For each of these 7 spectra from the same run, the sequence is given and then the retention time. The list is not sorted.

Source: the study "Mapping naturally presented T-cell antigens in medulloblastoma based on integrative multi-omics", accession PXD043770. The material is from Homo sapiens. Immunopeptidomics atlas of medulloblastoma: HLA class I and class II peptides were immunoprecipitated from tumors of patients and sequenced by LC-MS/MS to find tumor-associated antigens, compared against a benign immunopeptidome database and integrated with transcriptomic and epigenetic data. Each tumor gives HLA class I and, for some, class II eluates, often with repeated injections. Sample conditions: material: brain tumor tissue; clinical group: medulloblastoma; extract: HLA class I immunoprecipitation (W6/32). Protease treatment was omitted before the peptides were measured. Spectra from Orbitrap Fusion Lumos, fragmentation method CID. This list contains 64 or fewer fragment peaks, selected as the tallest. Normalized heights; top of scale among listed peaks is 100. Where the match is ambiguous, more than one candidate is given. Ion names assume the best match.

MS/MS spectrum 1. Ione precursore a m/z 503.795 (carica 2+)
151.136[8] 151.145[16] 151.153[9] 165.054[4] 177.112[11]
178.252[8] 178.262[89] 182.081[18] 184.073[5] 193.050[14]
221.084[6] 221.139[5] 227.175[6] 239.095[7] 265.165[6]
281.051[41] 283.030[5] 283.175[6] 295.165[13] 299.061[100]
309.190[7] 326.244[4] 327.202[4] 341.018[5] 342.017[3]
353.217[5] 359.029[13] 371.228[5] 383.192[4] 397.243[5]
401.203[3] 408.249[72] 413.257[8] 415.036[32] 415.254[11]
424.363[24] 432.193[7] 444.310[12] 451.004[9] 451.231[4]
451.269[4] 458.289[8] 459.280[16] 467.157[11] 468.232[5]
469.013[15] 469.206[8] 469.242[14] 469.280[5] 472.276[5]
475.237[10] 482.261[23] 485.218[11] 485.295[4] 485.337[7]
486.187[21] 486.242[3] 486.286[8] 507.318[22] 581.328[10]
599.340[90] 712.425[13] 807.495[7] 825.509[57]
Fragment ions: y1 +Y at 182.08, y2 +L at 295.17, y3 +L at 408.25, y4 +V at 507.32, b4 at 401.20, b6 +VV at 599.34, b7 +L at 712.43, b8 +L at 825.51, b4-H2O at 383.19, b5-H2O at 482.26, b6-H2O at 581.33, b8-H2O at 807.50, VLL internal at 326.24, VTAV internal at 371.23
Likeliest peptide: EVTAVVLLY, probability 99%
Recorded at 77.2 min

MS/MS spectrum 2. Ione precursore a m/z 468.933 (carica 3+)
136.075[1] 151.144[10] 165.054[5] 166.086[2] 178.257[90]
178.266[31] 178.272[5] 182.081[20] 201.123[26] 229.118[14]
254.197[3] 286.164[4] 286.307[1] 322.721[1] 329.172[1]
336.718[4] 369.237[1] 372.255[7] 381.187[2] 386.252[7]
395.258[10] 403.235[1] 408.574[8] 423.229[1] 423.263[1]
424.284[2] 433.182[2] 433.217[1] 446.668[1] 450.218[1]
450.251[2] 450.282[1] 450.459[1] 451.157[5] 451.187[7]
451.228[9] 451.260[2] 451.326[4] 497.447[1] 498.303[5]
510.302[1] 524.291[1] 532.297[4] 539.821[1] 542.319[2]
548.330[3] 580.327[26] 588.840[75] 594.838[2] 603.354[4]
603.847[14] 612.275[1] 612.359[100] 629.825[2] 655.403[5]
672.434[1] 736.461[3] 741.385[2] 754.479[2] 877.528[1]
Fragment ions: y1 +Y at 182.08, y3 +LQ at 423.23, y8^2 at 532.30, y9^2 +I at 588.84, b2 +DI at 229.12, b6 at 741.39, b9^2 +KLL at 548.33, y9-NH3^2 at 580.33, b9-NH3^2 at 539.82, b10-H2O^2 at 603.35, b10-NH3^2 at 603.85, a2 at 201.12, imm Y at 136.08
Likeliest peptide: DIINREKLLQY, probability 99%
Recorded at 53.7 min

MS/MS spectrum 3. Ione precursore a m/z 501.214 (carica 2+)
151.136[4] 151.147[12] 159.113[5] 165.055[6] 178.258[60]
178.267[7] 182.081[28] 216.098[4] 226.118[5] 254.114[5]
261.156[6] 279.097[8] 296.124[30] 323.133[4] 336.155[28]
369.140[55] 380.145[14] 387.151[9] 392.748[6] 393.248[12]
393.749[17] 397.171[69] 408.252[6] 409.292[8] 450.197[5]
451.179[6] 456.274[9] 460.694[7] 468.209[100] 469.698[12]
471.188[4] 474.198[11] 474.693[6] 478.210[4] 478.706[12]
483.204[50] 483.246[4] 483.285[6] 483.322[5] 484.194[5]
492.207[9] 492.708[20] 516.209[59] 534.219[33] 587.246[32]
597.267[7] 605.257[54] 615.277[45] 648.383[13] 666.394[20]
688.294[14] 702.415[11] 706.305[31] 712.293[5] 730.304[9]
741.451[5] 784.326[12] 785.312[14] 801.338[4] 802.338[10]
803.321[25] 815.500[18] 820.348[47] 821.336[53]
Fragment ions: y1 +Y at 182.08, y2 +N at 296.12, y3 +T at 397.17, y4 +A at 468.21, y5 +F at 615.28, y6 +D at 730.30, y7 +A at 801.34, b4 at 387.15, b5 +F at 534.22, b6 +A at 605.26, b7 +T at 706.31, b8 +N at 820.35, y2-NH3 at 279.10, y3-NH3 at 380.15, y4-H2O at 450.20, y4-NH3 at 451.18, y5-H2O at 597.27, y6-H2O at 712.29, b3-H2O at 254.11, b4-H2O at 369.14, b5-H2O at 516.21, b6-H2O at 587.25, b7-H2O at 688.29, b8-H2O at 802.34, b8-NH3 at 803.32, precursor-H2O^2 at 492.21, TN internal at 216.10
Likeliest peptide: EAADFATNY, probability 99%
Recorded at 45.5 min

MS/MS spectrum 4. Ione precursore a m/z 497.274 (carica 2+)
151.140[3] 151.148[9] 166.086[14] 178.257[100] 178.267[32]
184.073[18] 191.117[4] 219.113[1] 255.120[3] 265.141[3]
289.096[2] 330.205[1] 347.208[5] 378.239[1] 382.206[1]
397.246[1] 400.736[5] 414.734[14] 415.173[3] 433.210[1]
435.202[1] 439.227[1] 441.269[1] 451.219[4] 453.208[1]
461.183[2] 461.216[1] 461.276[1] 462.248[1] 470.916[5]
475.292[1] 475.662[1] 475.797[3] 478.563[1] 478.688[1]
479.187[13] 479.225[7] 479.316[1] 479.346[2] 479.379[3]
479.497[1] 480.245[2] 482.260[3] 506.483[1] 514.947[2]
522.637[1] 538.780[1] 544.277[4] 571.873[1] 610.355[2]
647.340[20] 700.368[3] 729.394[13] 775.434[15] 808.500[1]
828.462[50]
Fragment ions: y1 +F at 166.09, y3 +LV at 378.24, y6 +PGD at 647.34, y7 +K at 775.43, b2 +AF at 219.11, b3 +K at 347.21, b7 at 729.39, b8 +V at 828.46, b8^2 at 414.73, a2 at 191.12, PGDLV internal at 482.26
Likeliest peptide: AFKPGDLVF, probability 99%
Recorded at 61.9 min

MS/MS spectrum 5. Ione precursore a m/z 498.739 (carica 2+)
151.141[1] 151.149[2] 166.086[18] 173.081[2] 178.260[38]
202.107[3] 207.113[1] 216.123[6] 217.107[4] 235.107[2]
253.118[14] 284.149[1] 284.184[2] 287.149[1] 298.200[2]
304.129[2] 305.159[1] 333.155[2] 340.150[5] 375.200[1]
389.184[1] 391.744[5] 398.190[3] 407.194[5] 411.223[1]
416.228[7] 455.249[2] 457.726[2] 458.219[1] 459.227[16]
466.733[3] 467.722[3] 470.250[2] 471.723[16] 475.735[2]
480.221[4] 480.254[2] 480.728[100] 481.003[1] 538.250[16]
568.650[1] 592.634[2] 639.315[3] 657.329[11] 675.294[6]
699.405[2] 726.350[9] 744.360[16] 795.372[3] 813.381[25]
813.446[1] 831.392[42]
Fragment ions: y1 +F at 166.09, y2 +S at 253.12, y3 +S at 340.15, y5 +PT at 538.25, b4 at 459.23, b6 +PT at 657.33, b7 +S at 744.36, b8 +S at 831.39, y2-H2O at 235.11, b6-H2O at 639.32, b7-H2O at 726.35, b8-H2O at 813.38
Likeliest peptide: IPM[+15.9949]TPTSSF, probability 99%
Recorded at 48.3 min

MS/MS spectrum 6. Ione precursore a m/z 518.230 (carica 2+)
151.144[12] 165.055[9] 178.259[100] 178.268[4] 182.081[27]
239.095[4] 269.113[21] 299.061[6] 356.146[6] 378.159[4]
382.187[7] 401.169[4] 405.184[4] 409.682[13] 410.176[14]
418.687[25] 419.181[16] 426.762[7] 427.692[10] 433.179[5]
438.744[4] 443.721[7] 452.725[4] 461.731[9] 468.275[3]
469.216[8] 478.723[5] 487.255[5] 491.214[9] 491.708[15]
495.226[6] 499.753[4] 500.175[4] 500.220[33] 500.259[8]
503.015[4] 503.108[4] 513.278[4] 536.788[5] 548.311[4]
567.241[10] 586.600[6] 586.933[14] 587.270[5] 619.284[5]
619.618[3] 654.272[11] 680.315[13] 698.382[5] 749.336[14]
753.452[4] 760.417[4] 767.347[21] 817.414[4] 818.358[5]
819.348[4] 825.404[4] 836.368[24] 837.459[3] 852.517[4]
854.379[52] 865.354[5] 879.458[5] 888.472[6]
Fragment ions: y1 +Y at 182.08, y2 +S at 269.11, y3 +S at 356.15, y5 +PN at 567.24, y6 +S at 654.27, b3 +FPH at 382.19, b4 +S at 469.22, b6 +PN at 680.32, b7 +S at 767.35, b8 +S at 854.38, b8^2 at 427.69, b7-H2O at 749.34, b8-H2O at 836.37, b8-H2O^2 at 418.69, b8-NH3^2 at 419.18
Likeliest peptide: FPHSPNSSY, probability 99%
Recorded at 31.2 min

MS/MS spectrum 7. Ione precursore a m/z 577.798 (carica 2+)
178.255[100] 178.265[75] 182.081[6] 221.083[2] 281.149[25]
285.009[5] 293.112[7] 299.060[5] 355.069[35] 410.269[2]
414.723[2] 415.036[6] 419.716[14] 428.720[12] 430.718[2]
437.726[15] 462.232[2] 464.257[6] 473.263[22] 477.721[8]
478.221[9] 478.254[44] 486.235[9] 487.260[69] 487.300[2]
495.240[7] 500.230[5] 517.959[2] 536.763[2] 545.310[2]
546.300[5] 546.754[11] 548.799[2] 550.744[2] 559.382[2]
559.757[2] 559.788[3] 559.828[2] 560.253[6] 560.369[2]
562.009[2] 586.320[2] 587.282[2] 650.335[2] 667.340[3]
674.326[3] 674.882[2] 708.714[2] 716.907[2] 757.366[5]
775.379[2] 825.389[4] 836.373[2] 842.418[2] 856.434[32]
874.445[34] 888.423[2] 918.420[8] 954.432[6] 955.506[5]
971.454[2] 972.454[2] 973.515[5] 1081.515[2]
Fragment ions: y1 +Y at 182.08, y2 +V at 281.15, b5 at 674.33, b6 +T at 775.38, b7 +V at 874.45, b7^2 at 437.73, b8 +V at 973.52, b8^2 at 487.26, b6-H2O at 757.37, b7-H2O at 856.43, b7-H2O^2 at 428.72, b8-H2O at 955.51, b8-H2O^2 at 478.25
Likeliest peptide: EQRM[+15.9949]ITVVY, probability 99%
Recorded at 40.5 min